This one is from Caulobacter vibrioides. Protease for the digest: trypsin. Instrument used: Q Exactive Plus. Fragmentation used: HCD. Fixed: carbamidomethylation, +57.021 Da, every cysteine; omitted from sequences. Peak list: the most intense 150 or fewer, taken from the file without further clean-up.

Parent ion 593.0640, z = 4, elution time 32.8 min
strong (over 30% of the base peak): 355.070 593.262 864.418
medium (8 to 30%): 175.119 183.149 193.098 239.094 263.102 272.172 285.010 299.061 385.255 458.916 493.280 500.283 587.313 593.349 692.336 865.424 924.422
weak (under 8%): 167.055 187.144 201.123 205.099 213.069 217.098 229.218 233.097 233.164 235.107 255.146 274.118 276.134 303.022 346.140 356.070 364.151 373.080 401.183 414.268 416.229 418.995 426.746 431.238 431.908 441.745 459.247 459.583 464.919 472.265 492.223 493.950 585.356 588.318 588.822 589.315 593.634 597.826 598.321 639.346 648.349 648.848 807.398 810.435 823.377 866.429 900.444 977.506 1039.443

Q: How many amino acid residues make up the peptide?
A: 22 amino acid residues.

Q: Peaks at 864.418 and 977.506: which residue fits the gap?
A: Between the peaks lies a gap of 113.088, matching leucine or isoleucine (L/I), for which the residue mass is 113.084.

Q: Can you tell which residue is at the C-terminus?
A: Arginine (R).

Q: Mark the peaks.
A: 175.119 (y1) | 255.146 (y2-17) | 272.172 (y2) | 385.255 (y3) | 464.919 (b13^3+) | 472.265 (b4) | 500.283 (y4) | 585.356 (b5) | 587.313 (y5) | 588.318 (y5 isotope) | 597.826 (b11^2+) | 639.346 (b12-18^2+) | 648.349 (b12^2+) | 648.848 (b12^2+ isotope) | 807.398 (y7) | 810.435 (b16^2+) | 864.418 (y8) | 865.424 (y8 isotope) | 866.429 (y8 2nd isotope) | 977.506 (y9)

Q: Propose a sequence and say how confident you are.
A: RMALLGTHAKDTPIGGYSDIPR
Posterior probability: 99%
Probably mixed in: FDTMVTMADR, 2+, precursor 593.77. Ions: 263.102 (b2) | 364.151 (b3) | 492.223 (y4) | 692.336 (y6) | 823.377 (y7) | 924.422 (y8)